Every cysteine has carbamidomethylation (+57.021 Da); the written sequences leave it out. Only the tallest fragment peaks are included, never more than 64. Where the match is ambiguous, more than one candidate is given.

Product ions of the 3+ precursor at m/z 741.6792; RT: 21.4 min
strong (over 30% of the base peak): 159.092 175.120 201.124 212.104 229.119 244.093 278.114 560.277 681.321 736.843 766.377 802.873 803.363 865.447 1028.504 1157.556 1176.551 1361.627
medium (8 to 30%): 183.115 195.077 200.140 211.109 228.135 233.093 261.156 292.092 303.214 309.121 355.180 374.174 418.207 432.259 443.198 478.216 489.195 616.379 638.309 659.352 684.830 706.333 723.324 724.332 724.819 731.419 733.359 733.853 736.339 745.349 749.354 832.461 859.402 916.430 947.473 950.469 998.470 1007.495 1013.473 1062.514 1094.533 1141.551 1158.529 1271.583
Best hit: EVYNIDQGQNDDTDAIEKR
How sure: near certain, 99%
Elemental formula: C91H143N27O38
Precursor error: +3.2 ppm
Share of listed intensity explained: 49%
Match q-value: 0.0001
Precursor neutral mass: 2222.016 Da
Annotation: 175.12: y1 | 200.14: int(NI-CO) | 201.12: a2 | 211.11: b2-H2O | 228.14: int(NI) | 229.12: b2 | 244.09: int(DQ) | 278.11: int(YN) | 303.21: y2 | 374.17: b3-H2O | 432.26: y3 | 489.20: b4-NH3 | 616.38: y5 | 681.32: y12++ | 731.42: y6 | 736.34: y13-H2O++ | 736.84: y13-NH3++ | 745.35: y13++ | 802.87: y14++ | 832.46: y7 | 859.40: y15++ | 916.43: y16++ | 947.47: y8 | 1062.51: y9 | 1158.53: y10-H2O | 1176.55: y10 | 1361.63: y12

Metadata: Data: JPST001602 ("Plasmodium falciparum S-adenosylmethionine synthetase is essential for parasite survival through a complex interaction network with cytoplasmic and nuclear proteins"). Sample conditions: organism: Plasmodium falciparum; strain: NF54; extract: streptavidin pull-down of biotinylated proteins; method: nanoLC-MS/MS Orbitrap Exploris 480 DDA positive mode. Protease: trypsin. Peptides were fragmented with HCD.